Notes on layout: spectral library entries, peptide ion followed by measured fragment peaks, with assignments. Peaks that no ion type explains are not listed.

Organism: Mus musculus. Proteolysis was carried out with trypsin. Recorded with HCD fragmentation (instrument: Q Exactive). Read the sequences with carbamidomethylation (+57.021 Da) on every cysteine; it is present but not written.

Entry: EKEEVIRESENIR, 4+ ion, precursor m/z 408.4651
158.093  0.063 = y1-NH3
175.119  0.652 = y1
240.134  0.465 = b2-H2O
288.202  0.596 = y2
369.176  0.216 = b3-H2O
385.219  0.216 = y3-NH3
402.246  0.788 = y3
443.722  0.347 = y7-NH3^2
452.234  0.238 = y7^2
486.266  0.096 = internal IRES
498.214  0.364 = b4-H2O
499.771  0.347 = y8-H2O^2
500.267  0.790 = y8-NH3^2
508.776  1.000 = y8^2
516.233  0.068 = b4
549.306  0.089 = y9-H2O^2
549.799  0.090 = y9-NH3^2
558.312  0.182 = y9^2
597.285  0.169 = b5-H2O
615.304  0.056 = b5
Estimated confidence: 99%

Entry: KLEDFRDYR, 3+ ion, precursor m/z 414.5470
86.097  0.174 = Imm-L/I
101.108  0.012 = a1
112.087  0.016 = Imm-R-NH3
120.081  0.060 = Imm-F
136.075  0.021 = Imm-Y
158.092  0.012 = y1-NH3
175.119  0.059 = y1
225.160  0.037 = b2-NH3
242.184  0.011 = b2
338.181  0.688 = y2
370.182  0.016 = y5-NH3^2
378.692  1.000 = y5^2
408.871  0.239 = precursor-NH3^3
419.203  0.186 = internal DFR
436.205  0.038 = y6^2
444.213  0.037 = b7-NH3^2
452.730  0.016 = b7^2
453.207  0.022 = y3
469.228  0.124 = b4-NH3
486.255  0.142 = b4
491.724  0.015 = y7-H2O^2
500.727  0.209 = y7^2
557.269  0.636 = y8^2
592.287  0.013 = y4-NH3
854.372  0.017 = y6-NH3
Estimated confidence: 99%

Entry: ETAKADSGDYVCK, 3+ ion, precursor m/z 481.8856
102.055  0.122 = a1
129.102  0.721 = y1-H2O
136.076  1.000 = Imm-Y
147.113  0.174 = y1
200.139  0.122 = internal AK
285.140  0.209 = y4^2
307.143  0.865 = y2
406.211  0.810 = y3
412.217  0.130 = b4-H2O
569.269  0.645 = y4
598.278  0.424 = b6-H2O
649.293  0.394 = y12-NH3^2
684.298  0.372 = y5
828.347  0.139 = y7
857.357  0.394 = b9-H2O
Estimated confidence: 99%

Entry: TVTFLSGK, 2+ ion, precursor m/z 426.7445
60.045  0.043 = Imm-S
72.081  0.071 = Imm-V
74.061  0.040 = a1
84.081  0.046 = Imm-K-NH3
86.097  0.257 = Imm-L/I
120.081  0.034 = Imm-F
129.102  0.059 = y1-H2O
147.112  0.037 = y1
173.128  1.000 = a2
186.123  0.023 = y2-H2O
201.123  0.245 = b2
204.134  0.116 = y2
417.738  0.099 = precursor-H2O^2
421.244  0.012 = a4
449.238  0.013 = b4
551.320  0.085 = y5
634.353  0.014 = y6-H2O
652.365  0.458 = y6
Estimated confidence: 95%